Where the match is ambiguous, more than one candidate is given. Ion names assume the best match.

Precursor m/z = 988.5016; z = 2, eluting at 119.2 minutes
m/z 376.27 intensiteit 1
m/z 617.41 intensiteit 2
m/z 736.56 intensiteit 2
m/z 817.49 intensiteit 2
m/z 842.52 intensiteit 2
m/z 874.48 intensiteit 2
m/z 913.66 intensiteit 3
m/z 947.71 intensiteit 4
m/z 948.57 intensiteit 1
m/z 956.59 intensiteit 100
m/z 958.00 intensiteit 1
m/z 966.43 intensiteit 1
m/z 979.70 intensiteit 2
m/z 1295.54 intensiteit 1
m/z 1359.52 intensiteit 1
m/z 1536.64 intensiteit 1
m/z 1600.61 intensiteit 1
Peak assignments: 617.41 [y3 +QLK[+229.1629]]; 817.49 [y5 +AE]; 1359.52 [b11]
Ranking:
1. [+42.0106]-GEM[+15.9949]EQLRQEAEQLK[+229.1629]: 90%
Modified residues: acetylation on the N-terminus, oxidation on M3 and a TMT 6/10/11-plex tag on K14 | Elemental formula: C79[13C]4H139N22[15N]O30S | Calculated mass: 1974.9883 Da | Error: +0.2 ppm | Intensity explained: 4% | Cleavages seen: 2 of 13 | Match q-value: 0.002 | Source protein: Guanine nucleotide-binding protein G(I)/G(S)/G(T) subunit beta-3 (Gnb3, Q61011) | Location: 2-15 | Precursor neutral mass: 1974.989 Da | Stretches of unproven order: G1-E9, A10-E11, Q12-K14

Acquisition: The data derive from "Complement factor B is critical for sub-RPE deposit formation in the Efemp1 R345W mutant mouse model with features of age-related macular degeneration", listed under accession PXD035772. The sample derives from Mus musculus. Enzyme: trypsin. The spectra come from Orbitrap Fusion Lumos, and fragmentation was by CID. Low-resolution MS/MS; allow 0.5 m/z on fragment masses.